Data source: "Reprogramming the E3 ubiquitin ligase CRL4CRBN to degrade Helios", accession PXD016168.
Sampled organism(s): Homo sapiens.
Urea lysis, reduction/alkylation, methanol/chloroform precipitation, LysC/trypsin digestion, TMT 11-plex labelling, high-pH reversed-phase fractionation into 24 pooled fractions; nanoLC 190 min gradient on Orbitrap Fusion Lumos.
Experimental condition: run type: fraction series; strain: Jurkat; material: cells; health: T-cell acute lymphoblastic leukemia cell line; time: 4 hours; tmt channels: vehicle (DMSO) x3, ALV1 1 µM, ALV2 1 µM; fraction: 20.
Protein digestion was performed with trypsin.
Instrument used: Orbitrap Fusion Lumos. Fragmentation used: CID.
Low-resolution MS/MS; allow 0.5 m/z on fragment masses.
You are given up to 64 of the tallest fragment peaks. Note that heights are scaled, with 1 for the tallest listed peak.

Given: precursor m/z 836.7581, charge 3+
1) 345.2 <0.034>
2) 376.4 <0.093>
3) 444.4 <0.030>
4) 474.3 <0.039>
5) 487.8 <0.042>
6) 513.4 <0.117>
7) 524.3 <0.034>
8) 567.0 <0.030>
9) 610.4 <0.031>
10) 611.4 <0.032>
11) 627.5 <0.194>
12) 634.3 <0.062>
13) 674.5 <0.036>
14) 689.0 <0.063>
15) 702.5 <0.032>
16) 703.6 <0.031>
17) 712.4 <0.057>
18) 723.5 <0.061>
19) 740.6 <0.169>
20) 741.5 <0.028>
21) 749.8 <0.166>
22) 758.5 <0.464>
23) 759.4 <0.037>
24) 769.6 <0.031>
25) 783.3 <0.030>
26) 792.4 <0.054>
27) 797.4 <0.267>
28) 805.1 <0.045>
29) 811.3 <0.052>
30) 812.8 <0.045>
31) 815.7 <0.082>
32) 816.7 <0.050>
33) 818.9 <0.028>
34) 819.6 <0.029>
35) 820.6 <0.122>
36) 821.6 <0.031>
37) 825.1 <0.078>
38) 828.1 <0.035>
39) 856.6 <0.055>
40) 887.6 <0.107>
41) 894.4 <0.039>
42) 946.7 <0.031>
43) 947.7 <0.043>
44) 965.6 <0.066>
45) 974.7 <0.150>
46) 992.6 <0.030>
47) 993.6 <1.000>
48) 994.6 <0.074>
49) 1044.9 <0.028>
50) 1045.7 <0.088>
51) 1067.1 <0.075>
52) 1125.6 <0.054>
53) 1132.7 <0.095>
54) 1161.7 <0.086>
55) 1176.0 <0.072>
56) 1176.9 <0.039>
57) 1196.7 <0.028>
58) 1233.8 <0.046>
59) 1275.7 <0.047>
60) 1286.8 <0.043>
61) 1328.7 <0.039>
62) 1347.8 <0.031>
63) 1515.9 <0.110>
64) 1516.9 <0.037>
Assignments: 376.4 y1 +K[TMT6plex], 513.4 y2 +H, 627.5 y3 +N, 740.6 y4 +L, 887.6 y5 +F, 974.7 y6 +S, 1045.7 y7 +A, 1132.7 y8 +S, 567.0 y8^2, 1233.8 y9 +T, 1347.8 y10 +N, 674.5 y10^2, 1515.9 y12 +PA, 758.5 y12^2, 856.6 y14^2 +PV, 345.2 b1 +[TMT6plex]-D, 474.3 b2 +E, 634.3 b3 +C[Carbamidomethyl], 797.4 b4 +Y, 894.4 b5 +P, 993.6 b6 +V, 1161.7 b8 +PA, 1275.7 b9 +N, 689.0 b10^2 +T, 1067.1 b17^2, 610.4 y3-NH3, 749.8 y12-H2O^2, 965.6 a6, 741.5 y4+i, 994.6 b6+i
Candidate sequences: {"[TMT6plex]-DEC[Carbamidomethyl]YPVPANTSASFLNHK[TMT6plex]": "99%"}
PTMs: a TMT 6/10/11-plex tag on the N-terminus, carbamidomethylation on C3 and a TMT 6/10/11-plex tag on K18 | Precursor mass error: +0.2 ppm | Intensity explained: 72% | Cleavages seen: 16 of 17